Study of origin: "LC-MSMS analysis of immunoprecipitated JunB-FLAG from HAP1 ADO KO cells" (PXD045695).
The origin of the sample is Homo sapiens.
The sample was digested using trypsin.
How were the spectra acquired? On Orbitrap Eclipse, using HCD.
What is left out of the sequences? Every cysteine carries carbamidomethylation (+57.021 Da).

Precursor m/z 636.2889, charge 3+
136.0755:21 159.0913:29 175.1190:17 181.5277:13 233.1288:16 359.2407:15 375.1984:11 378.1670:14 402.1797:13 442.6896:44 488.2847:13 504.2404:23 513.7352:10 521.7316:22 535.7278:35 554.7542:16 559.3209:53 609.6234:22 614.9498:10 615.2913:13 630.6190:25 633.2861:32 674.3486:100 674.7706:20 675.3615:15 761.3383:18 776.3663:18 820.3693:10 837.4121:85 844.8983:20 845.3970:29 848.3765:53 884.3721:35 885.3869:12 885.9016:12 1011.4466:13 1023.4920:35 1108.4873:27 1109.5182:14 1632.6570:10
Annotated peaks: {"175.1190": "y1+", "359.2407": "y3+", "488.2847": "y4+", "559.3209": "y5+", "674.3486": "y6+", "837.4121": "y7+", "1023.4920": "y8+", "776.3663": "y12++", "844.8983": "y13++", "378.1670": "b6++", "884.3721": "b7+", "442.6896": "b7++", "535.7278": "b8++", "674.7706": "b10++", "820.3693": "b7-CH4SO+", "630.6190": "precursor-NH3+++", "136.0755": "immonium Y", "159.0913": "immonium W", "845.3970": "y13++ isotope"}
First choice: M(ox)AHRDQEWYDAEIAR (99%)
Modified residues: oxidation on M1
Theoretical neutral mass: 1905.8428 Da
Matched intensity: 62%
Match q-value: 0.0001
Organism: Homo sapiens
Measured neutral mass: 1905.845 Da
Likely also present: LKQLSVEPYSQEEAER (3+), giving y3+ 375.1984, y4+ 504.2404, y5+ 633.2861, y7+ 848.3765, y8+ 1011.4466, y9+ 1108.4873